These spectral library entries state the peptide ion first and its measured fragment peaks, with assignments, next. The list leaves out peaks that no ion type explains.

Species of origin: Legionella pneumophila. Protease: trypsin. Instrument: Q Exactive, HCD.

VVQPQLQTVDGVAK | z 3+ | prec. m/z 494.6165
101.072 = 64 (immonium Q) | 129.103 = 35 (y(1)-18) | 130.087 = 16 (y(1)-17) | 147.113 = 28 (y(1)) | 171.150 = 100 (a(2)) |
199.144 = 56 (b(2)) | 200.140 = 10 (y(2)-18) | 201.124 = 27 (y(2)-17) | 218.150 = 42 (y(2)) | 226.119 = 68 (internal QP) |
228.135 = 13 (internal VQ) | 242.150 = 12 (internal QL) | 272.124 = 13 (internal VDG) | 327.203 = 53 (b(3)) | 339.203 = 22 (internal PQL) |
374.240 = 48 (y(4)) | 400.220 = 9 (y(8)-18(2+)) | 467.262 = 18 (internal QPQL) | 489.268 = 59 (y(5)) | 552.315 = 29 (b(5)) |
569.318 = 18 (y(11)-18(2+)) | 588.336 = 31 (y(6)) | 633.347 = 12 (y(12)-18(2+)) | 689.384 = 80 (y(7)) | 799.432 = 13 (y(8)-18) |
800.414 = 21 (y(8)-17) | 817.443 = 19 (y(8)) | 912.518 = 11 (y(9)-18) | 930.527 = 11 (y(9))
Probability correct: 0.99

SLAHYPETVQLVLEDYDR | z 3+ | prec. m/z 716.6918
101.071 = 27 (immonium Q) | 110.072 = 7 (immonium H) | 136.076 = 11 (immonium Y) | 173.128 = 18 (a(2)) | 175.119 = 33 (y(1)) |
185.165 = 15 (internal LV-28) | 201.123 = 16 (b(2)) | 213.160 = 10 (internal LV) | 215.139 = 49 (internal LE-28) | 228.134 = 16 (internal VQ) |
242.150 = 7 (internal QL) | 243.134 = 33 (internal LE) | 409.219 = 9 (b(4)) | 441.211 = 9 (b(8)-18(2+)) | 453.209 = 30 (y(3)) |
490.745 = 12 (b(9)-18(2+)) | 499.750 = 8 (b(9)(2+)) | 544.288 = 8 (a(5)) | 563.780 = 18 (b(10)(2+)) | 566.786 = 7 (y(9)-18(2+)) |
568.236 = 28 (y(4)) | 572.283 = 34 (b(5)) | 620.322 = 12 (b(11)(2+)) | 679.268 = 7 (y(5)-18) | 697.279 = 55 (y(5)) |
798.378 = 12 (b(7)) | 810.363 = 100 (y(6)) | 881.415 = 21 (b(8)-18) | 899.426 = 26 (b(8)) | 909.431 = 57 (y(7)) |
980.484 = 10 (b(9)-18) | 998.494 = 16 (b(9)) | 1022.515 = 33 (y(8)) | 1126.552 = 29 (b(10)) | 1150.576 = 12 (y(9)) |
1239.637 = 11 (b(11))
Probability correct: 0.99

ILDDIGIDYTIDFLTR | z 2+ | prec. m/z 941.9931
120.081 = 21 (immonium F) | 136.076 = 26 (immonium Y) | 171.113 = 7 (internal IG) | 175.119 = 18 (y(1)) | 199.180 = 42 (a(2)) |
201.124 = 18 (internal LD-28) | 227.175 = 41 (b(2)) | 229.118 = 9 (internal LD) | 276.167 = 7 (y(2)) | 284.197 = 8 (internal IGI) |
286.139 = 10 (internal DIG) | 342.203 = 11 (b(3)) | 344.145 = 41 (internal LDD) | 399.223 = 10 (internal DIGI) | 401.166 = 10 (internal DDIG) |
429.235 = 16 (a(4)) | 457.229 = 57 (b(4)) | 536.319 = 27 (y(4)) | 627.335 = 9 (b(6)) | 651.347 = 14 (y(5)) |
764.428 = 11 (y(6)) | 865.479 = 17 (y(7)) | 1028.541 = 31 (y(8)) | 1143.568 = 71 (y(9)) | 1256.651 = 21 (y(10)) |
1313.673 = 100 (y(11)) | 1426.763 = 13 (y(12)) | 1541.788 = 7 (y(13)) | 1656.807 = 15 (y(14))
Probability correct: 0.99

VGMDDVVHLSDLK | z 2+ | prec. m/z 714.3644
104.053 = 47 (immonium M) | 110.072 = 10 (immonium H) | 129.102 = 58 (a(2)) | 130.086 = 16 (y(1)-17) | 147.113 = 45 (y(1)) |
157.097 = 21 (b(2)) | 189.069 = 8 (internal GM) | 242.186 = 12 (y(2)-18) | 260.197 = 100 (y(2)) | 304.096 = 8 (internal GMD) |
314.171 = 10 (internal DVV) | 362.102 = 9 (internal MDD) | 375.223 = 9 (y(3)) | 403.164 = 15 (b(4)) | 419.123 = 10 (internal GMDD) |
453.209 = 17 (internal HLSD) | 462.256 = 31 (y(4)) | 500.181 = 14 (b(5)-18) | 518.191 = 22 (b(5)) | 575.340 = 29 (y(5)) |
589.265 = 8 (a(6)) | 617.259 = 10 (b(6)) | 636.319 = 15 (y(11)(2+)) | 664.830 = 28 (y(12)(2+)) | 712.399 = 60 (y(6)) |
811.467 = 59 (y(7)) | 853.387 = 17 (b(8)) | 910.536 = 18 (y(8)) | 966.471 = 11 (b(9)) | 1025.562 = 26 (y(9)) |
1140.590 = 34 (y(10)) | 1168.530 = 37 (b(11)) | 1271.631 = 9 (y(11)) | 1328.651 = 14 (y(12))
Probability correct: 0.99

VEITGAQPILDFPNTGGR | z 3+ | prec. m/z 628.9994
101.071 = 11 (immonium Q) | 102.055 = 5 (immonium E) | 120.081 = 53 (immonium F) | 129.066 = 8 (internal GA) | 159.076 = 5 (internal TG) |
183.149 = 53 (internal PI-28) | 187.144 = 5 (internal IT-28) | 201.123 = 28 (a(2)) | 211.144 = 18 (internal PI) | 212.103 = 5 (internal PN) |
215.139 = 15 (internal IT) | 229.118 = 54 (b(2)) | 230.113 = 8 (internal TGA) | 243.133 = 5 (internal EI) | 257.124 = 5 (internal GAQ) |
289.161 = 5 (y(3)) | 292.643 = 5 (y(6)-17(2+)) | 301.156 = 22 (y(6)(2+)) | 324.228 = 5 (internal PIL) | 342.202 = 10 (b(3)) |
358.172 = 15 (internal TGAQ) | 374.690 = 7 (y(7)(2+)) | 390.210 = 6 (y(4)) | 425.239 = 5 (b(4)-18) | 439.255 = 22 (internal PILD) |
443.249 = 6 (b(4)) | 500.271 = 5 (b(5)) | 504.252 = 12 (y(5)) | 571.308 = 15 (b(6)) | 593.814 = 7 (y(11)(2+)) |
601.305 = 100 (y(6)) | 681.356 = 8 (b(7)-18) | 699.367 = 34 (b(7)) | 748.374 = 61 (y(7)) | 796.420 = 6 (b(8)) |
863.400 = 55 (y(8)) | 976.485 = 54 (y(9)) | 1089.569 = 6 (y(10)) | 1186.622 = 23 (y(11))
Probability correct: 0.99

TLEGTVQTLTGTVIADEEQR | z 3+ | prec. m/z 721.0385
101.071 = 6 (immonium Q) | 157.134 = 6 (internal IA-28) | 173.129 = 7 (internal TV-28) | 175.119 = 15 (y(1)) | 185.128 = 7 (internal IA) |
187.144 = 90 (a(2)) | 197.128 = 6 (b(2)-18) | 201.123 = 27 (internal TV) | 215.139 = 48 (b(2)) | 228.134 = 6 (internal VQ) |
303.177 = 17 (y(2)) | 314.207 = 11 (internal TVI) | 344.182 = 8 (b(3)) | 432.220 = 8 (y(3)) | 484.240 = 6 (b(5)-18) |
561.263 = 30 (y(4)) | 583.308 = 10 (b(6)-18) | 676.290 = 47 (y(5)) | 711.368 = 7 (b(7)-18) | 729.377 = 6 (b(7)) |
747.327 = 92 (y(6)) | 812.415 = 12 (b(8)-18) | 830.426 = 8 (b(8)) | 860.411 = 100 (y(7)) | 925.498 = 8 (b(9)-18) |
959.479 = 17 (y(8)) | 1060.527 = 6 (y(9)) | 1099.535 = 6 (y(10)-18) | 1117.549 = 12 (y(10)) | 1184.617 = 11 (b(12)-18) |
1200.585 = 9 (y(11)-18) | 1218.595 = 14 (y(11))
Probability correct: 0.99